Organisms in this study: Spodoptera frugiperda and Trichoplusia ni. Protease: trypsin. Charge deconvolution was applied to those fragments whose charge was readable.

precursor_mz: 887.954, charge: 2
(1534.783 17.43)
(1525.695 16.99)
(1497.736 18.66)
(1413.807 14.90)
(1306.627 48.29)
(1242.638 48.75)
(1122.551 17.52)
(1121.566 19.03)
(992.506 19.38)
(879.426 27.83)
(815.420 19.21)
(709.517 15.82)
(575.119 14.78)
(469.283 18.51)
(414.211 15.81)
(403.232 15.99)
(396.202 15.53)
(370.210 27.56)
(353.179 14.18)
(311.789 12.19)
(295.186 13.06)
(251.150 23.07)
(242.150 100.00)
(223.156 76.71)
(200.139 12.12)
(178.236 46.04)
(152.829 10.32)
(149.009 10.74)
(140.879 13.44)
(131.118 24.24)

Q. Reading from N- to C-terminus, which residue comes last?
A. Lysine, i.e. K.

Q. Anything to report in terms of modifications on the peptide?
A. Yes: oxidation on M11.

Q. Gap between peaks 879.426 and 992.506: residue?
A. The observed gap, 113.080, agrees with the residue mass of leucine or isoleucine (L/I), 113.084.

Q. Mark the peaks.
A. 403.232 (y3), 879.426 (y7), 992.506 (y8), 1121.566 (y9), 1306.627 (y11), 242.150 (b2), 370.210 (b3), 469.283 (b4), 1242.638 (y11-64), 353.179 (b3-17)

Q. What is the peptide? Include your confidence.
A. LQQVNAEITDM[+15.9949]IQQK
Reliability: confident, 99%

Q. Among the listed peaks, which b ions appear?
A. b2, b3 and b4.